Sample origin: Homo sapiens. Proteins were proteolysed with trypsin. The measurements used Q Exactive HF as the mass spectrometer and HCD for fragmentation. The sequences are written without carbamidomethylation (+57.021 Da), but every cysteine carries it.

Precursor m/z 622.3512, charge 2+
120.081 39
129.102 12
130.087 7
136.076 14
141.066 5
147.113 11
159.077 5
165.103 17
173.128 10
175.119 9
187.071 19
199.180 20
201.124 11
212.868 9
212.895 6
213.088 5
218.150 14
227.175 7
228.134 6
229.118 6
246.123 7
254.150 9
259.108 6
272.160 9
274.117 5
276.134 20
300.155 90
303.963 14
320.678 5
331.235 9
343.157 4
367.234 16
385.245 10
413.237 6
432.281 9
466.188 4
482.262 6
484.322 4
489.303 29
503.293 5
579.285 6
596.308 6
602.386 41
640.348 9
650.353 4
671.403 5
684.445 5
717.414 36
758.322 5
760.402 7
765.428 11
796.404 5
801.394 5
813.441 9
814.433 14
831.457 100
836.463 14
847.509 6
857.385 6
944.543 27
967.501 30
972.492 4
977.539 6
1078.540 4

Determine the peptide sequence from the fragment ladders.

The precursor, m/z 622.3512 with charge state 2+, has neutral mass 1242.688 Da.

Reading from the C-terminal end, the y series starts at water plus a proton (19.018):
y1 147.113: +128.095 = K
y2 218.150: +71.037 = A
y3 331.235: +113.085 = L/I
y4 432.281: +101.046 = T
y5 489.303: +57.022 = G
y6 602.386: +113.083 = L/I
y7 717.414: +115.028 = a mass that would fit D
y8 831.457: +114.043 = N
y9 944.543: +113.086 = L/I
The last y ion falls 299.15 short of MH+, which corresponds to a gap that fits L/I + W (order open)

Take a proton (1.007) as the start and read the b series from the N-terminus:
b 187.071: +186.064 = a gap that fits W, or A + D, or E + G (order open)
b 300.155: +113.084 = L/I
b 413.237: +113.082 = L/I

Combined: [186.064 Da]LLN[115.028 Da]LGTLAK. These steps give only the mass of each gap. Each L may be isoleucine.

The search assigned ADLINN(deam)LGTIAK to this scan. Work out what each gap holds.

AD weighs 186.064, for the gap of 186.064.
N(deam) weighs 115.027, for the gap of 115.028.
Total: 1242.682 Da calculated, 1242.688 Da from the precursor.

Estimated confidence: 98%
Matched peaks:
| m/z | ion |
|---|---|
| 129.10 | y_1-H2O+ |
| 130.09 | y_1-NH3+ |
| 147.11 | y_1+ |
| 159.08 | a_2+ |
| 187.07 | b_2+ |
| 199.18 | int LI-CO |
| 201.12 | y_2-NH3+ |
| 218.15 | y_2+ |
| 227.18 | int LI |
| 228.13 | int IN |
| 229.12 | int DL |
| 272.16 | a_3+ |
| 300.16 | b_3+ |
| 331.24 | y_3+ |
| 385.25 | a_4+ |
| 413.24 | b_4+ |
| 432.28 | y_4+ |
| 489.30 | y_5+ |
| 602.39 | y_6+ |
| 717.41 | y_7+ |
| 813.44 | y_8-H2O+ |
| 814.43 | y_8-NH3+ |
| 831.46 | y_8+ |
| 944.54 | y_9+ |